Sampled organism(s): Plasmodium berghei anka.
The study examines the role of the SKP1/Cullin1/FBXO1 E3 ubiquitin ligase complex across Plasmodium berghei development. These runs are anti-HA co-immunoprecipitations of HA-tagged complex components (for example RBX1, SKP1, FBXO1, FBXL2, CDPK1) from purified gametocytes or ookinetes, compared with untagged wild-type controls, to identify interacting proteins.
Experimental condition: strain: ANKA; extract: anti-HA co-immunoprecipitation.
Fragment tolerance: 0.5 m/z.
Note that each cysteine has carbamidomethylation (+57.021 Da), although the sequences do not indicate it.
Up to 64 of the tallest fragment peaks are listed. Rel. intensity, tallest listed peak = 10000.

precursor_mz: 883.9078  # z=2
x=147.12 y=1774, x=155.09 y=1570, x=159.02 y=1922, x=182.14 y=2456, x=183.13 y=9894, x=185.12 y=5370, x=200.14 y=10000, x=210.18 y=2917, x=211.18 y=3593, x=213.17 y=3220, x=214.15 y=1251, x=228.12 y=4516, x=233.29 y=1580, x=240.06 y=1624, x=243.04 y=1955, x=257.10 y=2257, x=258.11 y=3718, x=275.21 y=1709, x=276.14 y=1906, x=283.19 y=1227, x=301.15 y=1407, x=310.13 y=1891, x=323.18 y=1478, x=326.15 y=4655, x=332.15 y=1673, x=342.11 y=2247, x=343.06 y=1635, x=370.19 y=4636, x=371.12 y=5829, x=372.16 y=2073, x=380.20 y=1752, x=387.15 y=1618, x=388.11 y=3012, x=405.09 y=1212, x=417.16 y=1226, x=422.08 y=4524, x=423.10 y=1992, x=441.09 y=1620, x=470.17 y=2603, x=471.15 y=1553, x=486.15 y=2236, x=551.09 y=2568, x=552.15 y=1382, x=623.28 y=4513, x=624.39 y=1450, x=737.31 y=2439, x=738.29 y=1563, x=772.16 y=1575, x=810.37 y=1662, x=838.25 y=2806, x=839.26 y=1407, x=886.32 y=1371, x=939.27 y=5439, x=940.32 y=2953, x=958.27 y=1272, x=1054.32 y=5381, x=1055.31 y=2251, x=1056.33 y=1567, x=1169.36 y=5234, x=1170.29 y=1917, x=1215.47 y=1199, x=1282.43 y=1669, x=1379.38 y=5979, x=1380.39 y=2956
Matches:
1. QVCPLDN[+0.9840]TTWEFQK | 0.90
2. QVCPLDNTTWEFQ[+0.9840]K | 0.10
Mods: deamidation on N7 | Calculated mass: 1765.7981 Da | Explained intensity: 43% | Neutral mass: 1765.801 Da
Peak annotations (best match):
147.12: y_1
159.02: immonium W
200.14: a_2
228.12: b_2
257.10: y_2-H2O
388.11: b_3
405.09: y_3-NH3
422.08: y_3
470.17: y_7 2+
551.09: y_4
737.31: y_5
838.25: y_6
839.26: y_6 isotope
939.27: y_7
940.32: y_7 isotope
1054.32: y_8
1055.31: y_8 isotope
1169.36: y_9
1170.29: y_9 isotope
1282.43: y_10
1379.38: y_11
1380.39: y_11 isotope